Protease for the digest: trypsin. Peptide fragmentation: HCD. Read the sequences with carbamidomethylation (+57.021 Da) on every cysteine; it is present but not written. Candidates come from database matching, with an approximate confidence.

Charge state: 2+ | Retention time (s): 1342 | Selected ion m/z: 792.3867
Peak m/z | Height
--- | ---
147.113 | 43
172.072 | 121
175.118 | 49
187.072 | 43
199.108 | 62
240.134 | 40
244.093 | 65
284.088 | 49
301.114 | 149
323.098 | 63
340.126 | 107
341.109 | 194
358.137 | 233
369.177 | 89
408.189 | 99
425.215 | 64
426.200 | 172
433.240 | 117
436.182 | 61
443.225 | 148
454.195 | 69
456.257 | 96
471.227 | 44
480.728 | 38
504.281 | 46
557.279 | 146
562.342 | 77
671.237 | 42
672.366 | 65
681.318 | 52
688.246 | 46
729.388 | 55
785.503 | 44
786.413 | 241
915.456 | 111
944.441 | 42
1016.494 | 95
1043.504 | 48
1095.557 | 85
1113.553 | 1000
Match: NGEGLPTEGGPAAGASAK [99%]
Molecular formula: C65H106N20O26; Error: +0.1 ppm; Intensity explained: 69%; Bond coverage: 12 of 17; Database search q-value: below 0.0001; Observed mass: 1582.759 Da
Annotation: {"y1": 147.113, "b2": 172.072, "internal-GE": 187.072, "internal-PT": 199.108, "internal-PAA": 240.134, "internal-GEG": 244.093, "b3-NH3": 284.088, "b3": 301.114, "b4-H2O": 340.126, "b4-NH3": 341.109, "b4": 358.137, "y5": 433.240, "b5-NH3": 454.195, "y6": 504.281, "y13++": 557.279, "y8": 672.366, "y9": 729.388, "y10": 786.413, "y11": 915.456, "y12": 1016.494, "y13": 1113.553}